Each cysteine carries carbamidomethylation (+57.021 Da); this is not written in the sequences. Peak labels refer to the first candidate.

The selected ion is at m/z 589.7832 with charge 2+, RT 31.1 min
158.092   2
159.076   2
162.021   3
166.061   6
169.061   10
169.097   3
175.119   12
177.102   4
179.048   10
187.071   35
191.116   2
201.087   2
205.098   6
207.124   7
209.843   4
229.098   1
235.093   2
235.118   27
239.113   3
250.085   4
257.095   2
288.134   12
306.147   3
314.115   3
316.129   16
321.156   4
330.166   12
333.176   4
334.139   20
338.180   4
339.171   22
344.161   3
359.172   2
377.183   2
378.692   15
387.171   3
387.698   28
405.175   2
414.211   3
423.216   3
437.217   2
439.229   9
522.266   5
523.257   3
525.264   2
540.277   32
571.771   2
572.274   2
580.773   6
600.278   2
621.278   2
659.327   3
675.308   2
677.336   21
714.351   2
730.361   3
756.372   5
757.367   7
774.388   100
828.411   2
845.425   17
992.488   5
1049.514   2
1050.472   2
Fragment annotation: 158.092: y1-NH3 | 159.076: a2 | 169.061: b2-H2O | 169.097: internal AP | 175.119: y1 | 177.102: internal GF-CO | 187.071: b2 | 205.098: internal GF | 207.124: internal PH-CO | 235.118: internal PH | 239.113: internal HT | 306.147: a3 | 316.129: b3-H2O | 321.156: y2-NH3 | 330.166: y5-H2O^2 | 334.139: b3 | 338.180: y2 | 339.171: y5^2 | 377.183: a4 | 378.692: y6-H2O^2 | 387.698: y6^2 | 405.175: b4 | 414.211: y7-H2O^2 | 423.216: y7^2 | 437.217: internal PHTT | 439.229: y3 | 522.266: y4-H2O | 525.264: y9^2 | 540.277: y4 | 580.773: p-H2O^2 | 600.278: internal PHTTY | 621.278: b6-H2O | 659.327: y5-H2O | 677.336: y5 | 756.372: y6-H2O | 757.367: y6-NH3 | 774.388: y6 | 845.425: y7 | 992.488: y8 | 1049.514: y9
Ranking:
* EGFAPHTTYR (prob. 99%)
Chemical formula: C53H75N15O16
Calculated mass: 1177.5516 Da
Precursor error: +0.2 ppm
Explained intensity: 85%
Backbone bonds with an ion: 9 of 9
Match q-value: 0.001
Neutral mass: 1177.552 Da
Stretches of unproven order: none

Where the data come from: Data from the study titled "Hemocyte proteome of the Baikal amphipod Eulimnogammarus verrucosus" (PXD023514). Descriptive proteome of circulating hemocytes from the Lake Baikal endemic amphipod Eulimnogammarus verrucosus, to catalogue hemocyte proteins including immune-related ones. Two protein extracts were prepared, one with and one without SDS to improve membrane protein recovery, each measured in three technical replicates. Protease: trypsin. Analysis was carried out on Q Exactive.